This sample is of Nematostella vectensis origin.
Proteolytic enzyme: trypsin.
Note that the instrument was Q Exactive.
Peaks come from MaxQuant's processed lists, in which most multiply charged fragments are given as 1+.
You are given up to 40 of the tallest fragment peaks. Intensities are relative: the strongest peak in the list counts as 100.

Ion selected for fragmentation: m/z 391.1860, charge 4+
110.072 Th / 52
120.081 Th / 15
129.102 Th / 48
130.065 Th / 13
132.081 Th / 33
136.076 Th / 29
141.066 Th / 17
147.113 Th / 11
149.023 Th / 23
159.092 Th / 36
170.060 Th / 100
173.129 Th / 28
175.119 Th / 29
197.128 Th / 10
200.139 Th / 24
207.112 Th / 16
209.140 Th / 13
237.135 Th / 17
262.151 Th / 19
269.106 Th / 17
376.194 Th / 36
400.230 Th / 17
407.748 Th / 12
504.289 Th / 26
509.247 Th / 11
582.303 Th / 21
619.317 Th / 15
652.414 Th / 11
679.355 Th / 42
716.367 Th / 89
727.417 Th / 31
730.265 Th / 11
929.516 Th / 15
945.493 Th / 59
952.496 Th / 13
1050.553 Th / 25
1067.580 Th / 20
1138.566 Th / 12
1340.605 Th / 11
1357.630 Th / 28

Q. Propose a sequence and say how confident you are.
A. WEYMHVPDKNSR
Confidence: 99%
Close rivals: -

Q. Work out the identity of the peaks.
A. y6 (716.367) | imm(H) (110.072) | y3 (376.194) | imm(W) (159.092) | imm(Y) (136.076) | y1 (175.119) | y11-H2O (1357.630) | y4 (504.289) | y2 (262.151) | y5+++ (207.112) | y5 (619.317) | y8 (952.496)

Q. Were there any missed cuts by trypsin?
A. Total missed: 1 (after K9).

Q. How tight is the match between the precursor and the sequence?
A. Error in ppm: +0.3 (calculated m/z 391.1859).

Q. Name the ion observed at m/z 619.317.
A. The ion y5 accounts for m/z 619.317: the last 5 residues (DKNSR), charge 1+.